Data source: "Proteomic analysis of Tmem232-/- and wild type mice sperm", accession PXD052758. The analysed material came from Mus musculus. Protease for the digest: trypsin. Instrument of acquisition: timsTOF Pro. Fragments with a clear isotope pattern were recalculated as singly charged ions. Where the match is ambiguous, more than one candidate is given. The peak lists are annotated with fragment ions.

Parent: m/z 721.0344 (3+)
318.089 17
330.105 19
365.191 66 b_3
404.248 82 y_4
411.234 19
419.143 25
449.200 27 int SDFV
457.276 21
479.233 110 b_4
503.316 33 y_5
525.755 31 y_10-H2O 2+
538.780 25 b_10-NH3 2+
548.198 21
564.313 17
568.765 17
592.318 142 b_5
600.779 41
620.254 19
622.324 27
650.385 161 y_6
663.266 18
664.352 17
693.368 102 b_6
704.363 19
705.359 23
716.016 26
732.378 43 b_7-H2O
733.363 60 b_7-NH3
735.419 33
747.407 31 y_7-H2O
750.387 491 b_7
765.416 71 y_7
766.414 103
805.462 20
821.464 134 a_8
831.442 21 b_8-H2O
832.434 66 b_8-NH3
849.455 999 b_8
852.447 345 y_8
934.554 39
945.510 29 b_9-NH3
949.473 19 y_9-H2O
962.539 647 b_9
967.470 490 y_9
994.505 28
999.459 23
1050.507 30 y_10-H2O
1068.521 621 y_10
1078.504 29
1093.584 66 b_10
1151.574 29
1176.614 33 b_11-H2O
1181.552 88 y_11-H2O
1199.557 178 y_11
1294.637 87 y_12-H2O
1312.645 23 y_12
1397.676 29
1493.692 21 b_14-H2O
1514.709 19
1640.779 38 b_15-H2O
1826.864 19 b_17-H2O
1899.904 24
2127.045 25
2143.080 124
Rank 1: NLHNITGVLMTDSDFVSAVK
Confidence: high
Mods: none
Precursor error: -3.3 ppm
Share of listed intensity explained: 86%
Cleavages seen: 14 of 19
Neutral mass: 2160.081 Da
Order taken from the database: N1-H3, S17-K20